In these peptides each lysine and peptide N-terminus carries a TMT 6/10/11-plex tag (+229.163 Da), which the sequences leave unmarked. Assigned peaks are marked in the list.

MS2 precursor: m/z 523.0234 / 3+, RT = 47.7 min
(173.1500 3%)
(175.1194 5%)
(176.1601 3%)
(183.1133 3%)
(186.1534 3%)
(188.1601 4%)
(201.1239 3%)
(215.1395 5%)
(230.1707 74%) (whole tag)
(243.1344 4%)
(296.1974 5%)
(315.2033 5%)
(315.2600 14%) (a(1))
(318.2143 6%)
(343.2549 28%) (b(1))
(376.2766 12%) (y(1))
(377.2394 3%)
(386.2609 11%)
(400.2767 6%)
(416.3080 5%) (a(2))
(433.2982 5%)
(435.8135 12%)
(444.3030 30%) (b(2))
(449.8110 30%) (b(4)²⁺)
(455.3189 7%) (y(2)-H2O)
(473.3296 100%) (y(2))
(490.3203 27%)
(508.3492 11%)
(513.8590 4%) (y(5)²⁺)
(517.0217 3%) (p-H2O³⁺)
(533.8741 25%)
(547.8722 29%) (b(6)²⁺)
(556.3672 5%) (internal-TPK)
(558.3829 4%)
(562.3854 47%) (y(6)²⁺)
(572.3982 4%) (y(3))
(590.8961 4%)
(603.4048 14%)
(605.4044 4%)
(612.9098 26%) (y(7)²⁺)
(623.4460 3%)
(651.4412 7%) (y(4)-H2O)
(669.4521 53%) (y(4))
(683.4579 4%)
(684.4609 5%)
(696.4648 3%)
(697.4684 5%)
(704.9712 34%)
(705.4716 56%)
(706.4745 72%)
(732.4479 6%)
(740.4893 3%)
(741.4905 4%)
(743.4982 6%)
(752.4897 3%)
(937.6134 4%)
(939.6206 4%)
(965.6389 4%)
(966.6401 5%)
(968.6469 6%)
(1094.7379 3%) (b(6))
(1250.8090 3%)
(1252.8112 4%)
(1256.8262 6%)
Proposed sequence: LTPKPVPK
Estimated confidence: secure
Close rivals: nothing close
Mass error: +0.4 ppm | Matched intensity: 54% | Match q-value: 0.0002 | Source protein: transketolase (Tkt, Q9VHN7) | Protein's organism: Drosophila melanogaster | Residues whose order the peaks leave open: none

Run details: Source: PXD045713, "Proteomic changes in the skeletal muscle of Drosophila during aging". Material from Drosophila melanogaster was analysed. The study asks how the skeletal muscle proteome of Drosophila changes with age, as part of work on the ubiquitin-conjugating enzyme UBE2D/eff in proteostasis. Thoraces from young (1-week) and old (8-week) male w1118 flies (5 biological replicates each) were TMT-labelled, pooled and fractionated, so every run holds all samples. Cleavage enzyme: trypsin. MS/MS on Orbitrap Fusion, fragmentation by HCD.